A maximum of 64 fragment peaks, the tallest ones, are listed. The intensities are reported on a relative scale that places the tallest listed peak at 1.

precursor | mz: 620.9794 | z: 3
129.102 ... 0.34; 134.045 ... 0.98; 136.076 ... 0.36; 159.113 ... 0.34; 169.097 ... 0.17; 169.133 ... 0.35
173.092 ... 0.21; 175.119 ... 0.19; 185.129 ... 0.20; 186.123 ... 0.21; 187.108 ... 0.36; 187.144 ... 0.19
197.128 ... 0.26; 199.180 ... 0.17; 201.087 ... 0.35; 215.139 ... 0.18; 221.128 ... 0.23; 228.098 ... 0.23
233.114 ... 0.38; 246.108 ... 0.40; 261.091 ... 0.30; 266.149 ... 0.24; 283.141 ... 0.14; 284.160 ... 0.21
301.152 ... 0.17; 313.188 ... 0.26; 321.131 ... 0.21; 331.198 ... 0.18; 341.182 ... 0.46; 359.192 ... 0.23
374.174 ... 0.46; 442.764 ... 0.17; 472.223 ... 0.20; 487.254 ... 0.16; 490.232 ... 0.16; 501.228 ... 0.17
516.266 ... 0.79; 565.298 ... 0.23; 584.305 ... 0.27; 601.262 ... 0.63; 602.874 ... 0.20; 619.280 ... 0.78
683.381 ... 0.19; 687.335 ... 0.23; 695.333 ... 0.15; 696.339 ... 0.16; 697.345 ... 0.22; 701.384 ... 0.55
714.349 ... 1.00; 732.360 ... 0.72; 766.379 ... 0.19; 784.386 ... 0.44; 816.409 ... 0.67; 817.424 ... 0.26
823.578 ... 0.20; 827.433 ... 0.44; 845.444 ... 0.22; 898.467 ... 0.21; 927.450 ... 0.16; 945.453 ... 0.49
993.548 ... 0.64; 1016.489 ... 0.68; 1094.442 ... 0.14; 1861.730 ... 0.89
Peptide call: SGTIMELLAEDGKPVSVD 99%
Mods: none
Elemental formula: C79H133N19O30S
Monoisotopic mass: 1859.9186 Da
Neutral mass: 1859.916 Da
Peak identities:
129.102 ... 0.34 n/a; 134.045 ... 0.98 y1; 136.076 ... 0.36 n/a; 159.113 ... 0.34 internal-VS-CO; 169.097 ... 0.17 internal-VS-H2O; 169.133 ... 0.35 internal-PV-CO
173.092 ... 0.21 internal-AE-CO; 175.119 ... 0.19 n/a; 185.129 ... 0.20 internal-LA; 186.123 ... 0.21 internal-GK; 187.108 ... 0.36 internal-VS; 187.144 ... 0.19 internal-TI-CO
197.128 ... 0.26 internal-PV; 199.180 ... 0.17 n/a; 201.087 ... 0.35 internal-AE; 215.139 ... 0.18 internal-TI; 221.128 ... 0.23 n/a; 228.098 ... 0.23 b3-H2O
233.114 ... 0.38 y2; 246.108 ... 0.40 b3; 261.091 ... 0.30 internal-ME; 266.149 ... 0.24 internal-PVS-H2O; 283.141 ... 0.14 n/a; 284.160 ... 0.21 internal-PVS
301.152 ... 0.17 internal-DGK; 313.188 ... 0.26 n/a; 321.131 ... 0.21 n/a; 331.198 ... 0.18 a4; 341.182 ... 0.46 b4-H2O; 359.192 ... 0.23 b4
374.174 ... 0.46 internal-IME; 442.764 ... 0.17 n/a; 472.223 ... 0.20 b5-H2O; 487.254 ... 0.16 n/a; 490.232 ... 0.16 b5; 501.228 ... 0.17 n/a
516.266 ... 0.79 y5; 565.298 ... 0.23 n/a; 584.305 ... 0.27 n/a; 601.262 ... 0.63 b6-H2O; 602.874 ... 0.20 n/a; 619.280 ... 0.78 b6
683.381 ... 0.19 n/a; 687.335 ... 0.23 n/a; 695.333 ... 0.15 n/a; 696.339 ... 0.16 n/a; 697.345 ... 0.22 n/a; 701.384 ... 0.55 y7
714.349 ... 1.00 b7-H2O; 732.360 ... 0.72 b7; 766.379 ... 0.19 n/a; 784.386 ... 0.44 n/a; 816.409 ... 0.67 y8; 817.424 ... 0.26 n/a
823.578 ... 0.20 n/a; 827.433 ... 0.44 b8-H2O; 845.444 ... 0.22 b8; 898.467 ... 0.21 b9-H2O; 927.450 ... 0.16 y9-H2O; 945.453 ... 0.49 y9
993.548 ... 0.64 n/a; 1016.489 ... 0.68 y10; 1094.442 ... 0.14 n/a; 1861.730 ... 0.89 n/a

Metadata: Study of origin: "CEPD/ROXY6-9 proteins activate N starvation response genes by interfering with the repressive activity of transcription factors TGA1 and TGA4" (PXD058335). organism=Arabidopsis thaliana. Conditions of this sample: strain: Col-0; material: root; treatment: biotin 150 µM, 1 h; extract: streptavidin pull-down of biotinylated proteins. Proteins were digested with trypsin. Instrument | Q Exactive HF. Where isotope peaks gave a fragment's charge, it was converted to its singly charged m/z.